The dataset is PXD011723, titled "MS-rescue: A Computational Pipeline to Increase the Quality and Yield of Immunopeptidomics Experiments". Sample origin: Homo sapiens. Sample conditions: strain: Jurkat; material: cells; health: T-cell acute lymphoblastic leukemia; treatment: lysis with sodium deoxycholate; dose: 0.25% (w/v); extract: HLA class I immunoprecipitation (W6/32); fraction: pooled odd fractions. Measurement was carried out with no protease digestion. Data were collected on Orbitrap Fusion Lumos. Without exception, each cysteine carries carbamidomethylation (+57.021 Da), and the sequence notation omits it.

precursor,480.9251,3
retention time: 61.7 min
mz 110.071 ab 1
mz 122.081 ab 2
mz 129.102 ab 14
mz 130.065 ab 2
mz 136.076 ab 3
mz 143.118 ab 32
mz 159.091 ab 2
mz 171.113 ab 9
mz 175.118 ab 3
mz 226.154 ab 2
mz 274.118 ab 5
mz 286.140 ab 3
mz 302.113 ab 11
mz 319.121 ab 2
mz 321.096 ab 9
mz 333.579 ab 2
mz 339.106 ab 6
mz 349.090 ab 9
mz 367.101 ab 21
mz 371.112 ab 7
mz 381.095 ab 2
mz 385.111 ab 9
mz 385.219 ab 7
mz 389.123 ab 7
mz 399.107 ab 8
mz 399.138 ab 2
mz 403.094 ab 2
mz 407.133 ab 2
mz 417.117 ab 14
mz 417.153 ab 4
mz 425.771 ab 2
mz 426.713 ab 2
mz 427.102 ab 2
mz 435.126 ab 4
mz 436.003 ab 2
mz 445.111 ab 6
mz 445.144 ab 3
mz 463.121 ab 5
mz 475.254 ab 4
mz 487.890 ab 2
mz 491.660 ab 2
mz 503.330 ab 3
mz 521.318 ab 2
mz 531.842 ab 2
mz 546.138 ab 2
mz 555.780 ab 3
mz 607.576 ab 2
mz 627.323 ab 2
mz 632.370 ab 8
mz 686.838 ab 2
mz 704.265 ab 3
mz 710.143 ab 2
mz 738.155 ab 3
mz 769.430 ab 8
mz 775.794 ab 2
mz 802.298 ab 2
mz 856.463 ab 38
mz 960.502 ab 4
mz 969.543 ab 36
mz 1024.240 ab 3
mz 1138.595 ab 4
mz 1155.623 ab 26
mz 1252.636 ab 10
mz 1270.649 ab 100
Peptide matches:
1) GLDWLSHELSKR | 99%
Elemental formula: C64H101N19O19; Theoretical neutral mass: 1439.7521 Da; Error: +0.9 ppm; Share of listed intensity explained: 63%; Backbone bonds with an ion: 8 of 11; Protein's organism: Homo sapiens; Residues whose order the peaks leave open: G1-L2, L9-K11
Assigned peaks:
175.118: y1
503.330: y4
632.370: y5
769.430: y6
385.219: y6^2
856.463: y7
969.543: y8
1155.623: y9
1270.649: y10
171.113: b2
286.140: b3
1138.595: y9-17
1252.636: y10-18
627.323: y10-17^2
143.118: a2
475.254: prec-17^3
274.118: int(DW-28)
302.113: int(DW)
110.071: immonium H
159.091: immonium W